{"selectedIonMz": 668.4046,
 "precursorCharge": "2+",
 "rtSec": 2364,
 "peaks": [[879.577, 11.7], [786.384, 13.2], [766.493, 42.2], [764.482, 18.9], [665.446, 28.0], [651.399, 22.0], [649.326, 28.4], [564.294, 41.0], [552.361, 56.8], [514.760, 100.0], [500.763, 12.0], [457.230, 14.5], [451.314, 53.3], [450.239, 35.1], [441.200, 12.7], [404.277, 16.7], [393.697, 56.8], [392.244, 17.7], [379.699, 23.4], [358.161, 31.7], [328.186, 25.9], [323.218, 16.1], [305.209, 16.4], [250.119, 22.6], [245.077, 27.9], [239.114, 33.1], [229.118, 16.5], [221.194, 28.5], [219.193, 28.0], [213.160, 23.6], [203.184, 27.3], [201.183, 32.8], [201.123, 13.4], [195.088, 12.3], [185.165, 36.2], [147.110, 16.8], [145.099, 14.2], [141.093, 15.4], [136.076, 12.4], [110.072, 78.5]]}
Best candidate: VLDELTLTK[iTRAQ8plex]
Estimated confidence: confident
Modifications: an iTRAQ 8-plex tag on K9 | Theoretical neutral mass: 1334.7964 Da | Intensity explained: 30% | Bonds covered: 7 of 8 | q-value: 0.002 | From protein: Keratin, type I cytoskeletal 10 (KRT10, P13645) | Protein positions: 258-266 | Stretches of unproven order: V1-L2
Ions assigned:
ion	m/z
a2	185.165
b2	213.160
intact tag	305.209
b3	328.186
internal LDE	358.161
y1	451.314
b4	457.230
y2	552.361
y3	665.446
y4	766.493
y5	879.577

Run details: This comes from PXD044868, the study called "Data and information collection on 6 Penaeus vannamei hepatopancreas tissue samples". Organism(s): Penaeus vannamei. Sample details: material: hepatopancreas; treatment: white spot syndrome virus infection; time: 12 h post infection. The peptides come from proteins digested with trypsin. Measured on Q Exactive HF.